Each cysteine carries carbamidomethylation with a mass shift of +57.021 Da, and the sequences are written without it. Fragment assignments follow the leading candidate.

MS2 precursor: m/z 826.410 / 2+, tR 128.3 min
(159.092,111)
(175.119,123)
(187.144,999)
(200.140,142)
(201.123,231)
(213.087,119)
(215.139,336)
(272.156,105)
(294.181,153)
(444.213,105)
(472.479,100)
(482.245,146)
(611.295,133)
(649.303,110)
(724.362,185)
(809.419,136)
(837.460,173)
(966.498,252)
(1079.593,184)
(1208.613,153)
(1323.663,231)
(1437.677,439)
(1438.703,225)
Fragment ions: 294.18 [y2 +KF], 482.25 [y4 +GM], 611.30 [y5 +E], 724.36 [y6 +I], 837.46 [y7 +I], 966.50 [y8 +E], 1079.59 [y9 +L], 1208.61 [y10 +E], 1323.66 [y11 +D], 1437.68 [y12 +N], 215.14 [b2 +TL], 444.21 [b4 +ND], 187.14 [a2]
Possible sequences:
1) TLNDELEIIEGMKF (0.99)
Molecular formula: C73H118N16O25S | Intensity explained: 71% | Backbone bonds with an ion: 10 of 13 | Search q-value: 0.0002 | Observed mass: 1650.805 Da | Stretches of unproven order: T1-L2, G11-M12, K13-F14

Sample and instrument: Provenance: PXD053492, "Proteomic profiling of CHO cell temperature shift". Organism: Cricetulus griseus. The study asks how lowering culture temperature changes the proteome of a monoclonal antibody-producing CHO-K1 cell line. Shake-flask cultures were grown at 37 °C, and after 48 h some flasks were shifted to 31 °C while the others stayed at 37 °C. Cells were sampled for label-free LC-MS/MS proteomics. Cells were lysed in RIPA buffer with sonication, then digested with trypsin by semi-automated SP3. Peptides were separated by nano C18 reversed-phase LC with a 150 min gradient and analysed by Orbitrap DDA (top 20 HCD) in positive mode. The sample: strain: CHO-K1 (monoclonal antibody producing); material: cells; medium: SFM-II; treatment: 37 °C (no shift). The digestion used trypsin. Instrument: Orbitrap Eclipse (fragmentation by HCD).